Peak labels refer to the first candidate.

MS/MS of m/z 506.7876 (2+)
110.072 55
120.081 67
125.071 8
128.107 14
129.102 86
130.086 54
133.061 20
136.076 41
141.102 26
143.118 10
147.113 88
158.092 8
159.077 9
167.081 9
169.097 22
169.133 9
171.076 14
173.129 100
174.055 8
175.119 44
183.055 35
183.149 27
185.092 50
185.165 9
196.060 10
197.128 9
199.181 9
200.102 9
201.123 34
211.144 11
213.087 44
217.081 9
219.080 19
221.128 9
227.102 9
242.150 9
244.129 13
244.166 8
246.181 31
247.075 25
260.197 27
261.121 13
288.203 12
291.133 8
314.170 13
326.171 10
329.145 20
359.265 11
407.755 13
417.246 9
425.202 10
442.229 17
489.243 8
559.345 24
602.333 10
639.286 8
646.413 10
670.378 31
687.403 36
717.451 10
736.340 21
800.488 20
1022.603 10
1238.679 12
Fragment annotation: 147.11 y1, 246.18 y2, 359.27 y3, 559.35 y5, 687.40 y6, 800.49 y7, 213.09 b2, 326.17 b3, 129.10 y1-H2O, 130.09 y1-NH3, 670.38 y6-NH3, 185.09 a2, 314.17 int(AEI), 329.15 int(QAE), 442.23 int(IQAE)
Likeliest peptide: DPIQAEIVK
Chance of being right: 99%
Next best: none close
Elemental formula: C45H77N11O15
Matched intensity: 37%
Bonds covered: 6 of 8
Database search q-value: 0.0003
Measured neutral mass: 1011.561 Da
Stretches of unproven order: D1-P2, A5-E6

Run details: Species in the dataset: Spodoptera frugiperda and Trichoplusia ni. Sample details: strain: Sf21; material: cells; extract: tryptic peptides, high pH reversed-phase prefractionated; method: MaxQuant Andromeda peak list, HCD FTMS. Proteins were proteolysed with trypsin. Processing: isotope clusters collapsed and converted to charge 1; other peaks left as measured.